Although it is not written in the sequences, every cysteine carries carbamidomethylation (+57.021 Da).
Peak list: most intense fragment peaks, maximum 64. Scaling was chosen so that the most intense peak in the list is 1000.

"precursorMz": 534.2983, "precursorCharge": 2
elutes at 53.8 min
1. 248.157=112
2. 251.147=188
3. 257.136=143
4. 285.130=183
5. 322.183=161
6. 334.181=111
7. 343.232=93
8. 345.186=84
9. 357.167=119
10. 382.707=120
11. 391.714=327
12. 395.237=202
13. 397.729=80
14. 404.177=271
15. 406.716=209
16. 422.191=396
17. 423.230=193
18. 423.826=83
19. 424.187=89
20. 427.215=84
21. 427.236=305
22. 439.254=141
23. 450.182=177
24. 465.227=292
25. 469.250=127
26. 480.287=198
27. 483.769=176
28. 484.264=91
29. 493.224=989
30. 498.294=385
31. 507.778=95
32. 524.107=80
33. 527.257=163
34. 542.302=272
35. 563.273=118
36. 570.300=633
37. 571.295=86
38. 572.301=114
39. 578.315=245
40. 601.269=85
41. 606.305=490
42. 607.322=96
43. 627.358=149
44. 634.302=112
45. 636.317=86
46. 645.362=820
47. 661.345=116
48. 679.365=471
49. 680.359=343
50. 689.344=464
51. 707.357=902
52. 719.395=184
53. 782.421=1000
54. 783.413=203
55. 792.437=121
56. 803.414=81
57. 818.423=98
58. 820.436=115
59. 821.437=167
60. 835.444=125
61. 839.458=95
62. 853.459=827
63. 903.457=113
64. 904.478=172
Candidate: TLAHFHLTK (0.99)
Calculated mass: 1066.5924 Da | Cleavages seen: 7 of 8 | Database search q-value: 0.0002 | Observed mass: 1066.582 Da | Peptide ends: one end was not made by the enzyme | Order not shown by the fragments: T8-K9
Peak identities:
ion	m/z
y6	782.42
int AHFH	493.22
b6	707.36
y7	853.46
y5	645.36
b5	570.30
b6-H2O	689.34
int HFH	422.19
y4	498.29
y6++	391.71
y7++	427.24
a5	542.30
a4	395.24
y4-H2O	480.29
b4	423.23
int HL	251.15
int HF	285.13
y8++	483.77
int LAH	322.18
y5-H2O	627.36
int HF-CO	257.14
int LAHF	469.25
y7-H2O	835.44
a7	792.44
y6-H2O++	382.71
b7	820.44
y2	248.16
y3-H2O	343.23

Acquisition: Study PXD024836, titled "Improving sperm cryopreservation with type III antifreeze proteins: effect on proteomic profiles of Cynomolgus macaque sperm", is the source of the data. Experimental condition: organism: Macaca fascicularis; material: sperm. For digestion, trypsin was used. The data come from timsTOF Pro.